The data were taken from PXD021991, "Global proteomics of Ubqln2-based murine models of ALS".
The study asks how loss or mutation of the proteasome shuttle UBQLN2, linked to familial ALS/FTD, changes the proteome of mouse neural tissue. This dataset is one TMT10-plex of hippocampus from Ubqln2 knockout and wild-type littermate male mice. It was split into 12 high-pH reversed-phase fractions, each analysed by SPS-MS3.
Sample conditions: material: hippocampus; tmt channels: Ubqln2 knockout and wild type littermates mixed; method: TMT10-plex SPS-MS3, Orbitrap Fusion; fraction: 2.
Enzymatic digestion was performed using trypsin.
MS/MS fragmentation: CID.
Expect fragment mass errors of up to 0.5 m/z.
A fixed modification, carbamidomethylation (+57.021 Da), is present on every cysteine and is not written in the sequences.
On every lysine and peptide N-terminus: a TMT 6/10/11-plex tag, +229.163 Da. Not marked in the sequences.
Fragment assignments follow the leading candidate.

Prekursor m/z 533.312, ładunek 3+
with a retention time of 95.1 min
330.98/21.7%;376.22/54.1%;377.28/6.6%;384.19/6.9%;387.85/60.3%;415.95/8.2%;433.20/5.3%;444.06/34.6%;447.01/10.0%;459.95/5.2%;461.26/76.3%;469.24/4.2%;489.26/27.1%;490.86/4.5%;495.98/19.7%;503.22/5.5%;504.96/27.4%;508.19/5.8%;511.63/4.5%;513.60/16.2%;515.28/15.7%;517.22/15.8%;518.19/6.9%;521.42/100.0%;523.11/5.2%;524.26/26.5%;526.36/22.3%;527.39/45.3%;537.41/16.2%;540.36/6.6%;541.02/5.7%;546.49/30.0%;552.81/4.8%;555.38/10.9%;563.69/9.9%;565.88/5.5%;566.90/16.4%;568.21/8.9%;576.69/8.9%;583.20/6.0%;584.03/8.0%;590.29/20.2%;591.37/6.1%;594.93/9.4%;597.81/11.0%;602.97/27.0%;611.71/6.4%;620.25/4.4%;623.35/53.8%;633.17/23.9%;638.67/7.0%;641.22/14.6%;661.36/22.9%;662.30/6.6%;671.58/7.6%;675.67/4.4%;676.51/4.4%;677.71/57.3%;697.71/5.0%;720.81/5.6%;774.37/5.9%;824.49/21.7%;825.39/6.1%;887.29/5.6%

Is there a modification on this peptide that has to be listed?
No modifications to list.

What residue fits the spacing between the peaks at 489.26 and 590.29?
Spacing 101.03 -> threonine (T), residue mass 101.05.

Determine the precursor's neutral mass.
1596.914 Da, the result of (m/z minus 1.00728) times 3.

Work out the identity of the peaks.
376.22,y1 +K
489.26,y2 +I
590.29,y3 +T
824.49,y5 +FS
469.24,y6++ +L
524.26,b2 +YM
661.36,b3 +H
774.37,b4 +L
387.85,b4++
461.26,b5++ +F
504.96,b6++ +S
555.38,b7++ +T
495.98,b6-H2O++
546.49,b7-H2O++
602.97,b8-H2O++
527.39,p-H2O+++
377.28,y1 isotope
591.37,y3 isotope
662.30,b3 isotope
825.39,y5 isotope

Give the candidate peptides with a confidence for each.
  YMHLFSTIK - 0.99

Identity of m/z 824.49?
That's y5 at m/z 824.49, in other words the last 5 residues (FSTIK), charge 1+.

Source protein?
Ciliary neurotrophic factor receptor subunit alpha (CNTFR, P26992, Homo sapiens), residues 168 to 176 (other genes whose proteins hold it: 1).

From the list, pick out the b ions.
b2, b3, b4, b5, b6 and b7.